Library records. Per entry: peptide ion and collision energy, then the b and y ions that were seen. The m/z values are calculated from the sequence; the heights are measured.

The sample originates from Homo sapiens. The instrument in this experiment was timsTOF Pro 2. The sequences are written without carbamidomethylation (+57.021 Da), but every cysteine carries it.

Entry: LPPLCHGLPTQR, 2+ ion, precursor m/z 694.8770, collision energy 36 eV
211.1441|0.948 = b2
404.2252|0.672 = y3
421.2809|0.739 = b4
501.2780|1.000 = y4
614.3621|0.560 = y5
671.3835|0.858 = y6
718.3705|0.470 = b6
775.3920|0.940 = b7
808.4424|0.642 = y7
968.4731|0.560 = y8
1178.6099|0.507 = y10

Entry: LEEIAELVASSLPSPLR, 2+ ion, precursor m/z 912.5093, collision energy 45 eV
372.1765|0.510 = b3
385.2558|0.314 = y3
472.2878|0.338 = y4
485.2606|0.412 = b4
556.2977|0.676 = b5
569.3406|1.000 = y5
682.4246|0.294 = y6
685.3403|0.966 = b6
769.4567|0.471 = y7
798.4244|0.402 = b7
856.4887|0.132 = y8
897.4928|0.529 = b8
927.5258|0.485 = y9
968.5299|0.456 = b9
1026.5942|0.598 = y10
1055.5619|0.358 = b10
1139.6783|0.348 = y11
1142.5940|0.137 = b11
1452.8420|0.201 = y14

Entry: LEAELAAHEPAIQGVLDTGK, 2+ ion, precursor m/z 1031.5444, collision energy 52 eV
243.1339|0.256 = b2
305.1819|0.485 = y3
314.1711|0.256 = b3
420.2089|0.443 = y4
443.2137|0.301 = b4
533.2930|0.588 = y5
556.2977|0.187 = b5
627.3348|0.552 = b6
632.3614|0.309 = y6
689.3828|0.565 = y7
698.3719|0.184 = b7
817.4414|0.284 = y8
835.4308|0.326 = b8
930.5255|0.248 = y9
964.4734|0.421 = b9
1001.5626|0.332 = y10
1098.6154|1.000 = y11
1132.5634|0.287 = b11
1227.6580|0.145 = y12
1245.6473|0.050 = b12
1364.7168|0.217 = y13
1373.7059|0.178 = b13
1430.7274|0.209 = b14
1435.7540|0.145 = y14
1506.7911|0.056 = y15
1642.8799|0.226 = b16

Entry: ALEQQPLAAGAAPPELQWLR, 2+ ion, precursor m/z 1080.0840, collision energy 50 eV
442.2296|0.548 = b4
474.2823|0.686 = y3
570.2882|0.597 = b5
602.3409|0.992 = y4
667.3409|1.000 = b6
780.4250|0.968 = b7
851.4622|0.492 = b8
922.4993|0.476 = b9
941.5203|0.403 = y7
1038.5731|0.395 = y8
1050.5579|0.605 = b11
1109.6102|0.621 = y9
1121.5950|0.629 = b12
1237.6688|0.548 = y11
1308.7059|0.387 = y12
1379.7430|0.339 = y13
1492.8270|0.468 = y14

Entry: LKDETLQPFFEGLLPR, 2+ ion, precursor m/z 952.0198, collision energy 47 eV
555.3613|0.211 = y5
587.3035|0.514 = b5
684.4039|0.661 = y6
700.3876|0.743 = b6
828.4462|0.477 = b7
1075.5935|1.000 = y9
1203.6521|0.734 = y10
1417.7838|0.587 = y12

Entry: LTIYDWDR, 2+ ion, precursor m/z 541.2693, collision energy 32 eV
290.1459|0.221 = y2
476.2252|0.512 = y3
591.2521|0.437 = y4
754.3155|1.000 = y5
867.3995|0.994 = y6
968.4472|0.221 = y7

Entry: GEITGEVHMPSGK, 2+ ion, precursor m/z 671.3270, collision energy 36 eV
291.1663|0.786 = y3
300.1554|0.375 = b3
388.2191|1.000 = y4
401.2031|0.255 = b4
519.2595|0.535 = y5
587.2672|0.251 = b6
656.3185|0.426 = y6
686.3356|0.262 = b7
755.3868|0.324 = y7
823.3945|0.284 = b8
884.4294|0.207 = y8
941.4509|0.756 = y9
954.4349|0.207 = b9
1042.4987|0.531 = y10
1138.5198|0.240 = b11
1155.5826|0.080 = y11
1195.5413|0.324 = b12

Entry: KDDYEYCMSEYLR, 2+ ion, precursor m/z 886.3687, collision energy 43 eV
522.2195|0.402 = b4
580.3090|0.662 = y4
651.2620|1.000 = b5
798.3815|0.543 = y6
814.3254|1.000 = b6
958.4121|0.834 = y7
1250.5181|0.362 = y9

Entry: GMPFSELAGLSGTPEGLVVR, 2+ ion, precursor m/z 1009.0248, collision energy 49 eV
274.1874|0.364 = y2
286.1220|0.332 = b3
373.2558|0.361 = y3
433.1904|0.247 = b4
486.3398|0.307 = y4
520.2224|0.535 = b5
543.3613|0.380 = y5
649.2650|0.231 = b6
672.4039|0.263 = y6
762.3491|0.588 = b7
769.4567|0.519 = y7
833.3862|0.320 = b8
870.5043|0.449 = y8
890.4077|0.437 = b9
927.5258|0.583 = y9
1003.4918|0.449 = b10
1014.5579|1.000 = y10
1090.5238|0.405 = b11
1127.6418|0.535 = y11
1147.5452|0.351 = b12
1184.6633|0.430 = y12
1248.5929|0.142 = b13
1255.7004|0.256 = y13
1368.7845|0.142 = y14
1474.6882|0.177 = b15
1497.8271|0.174 = y15
1584.8591|0.098 = y16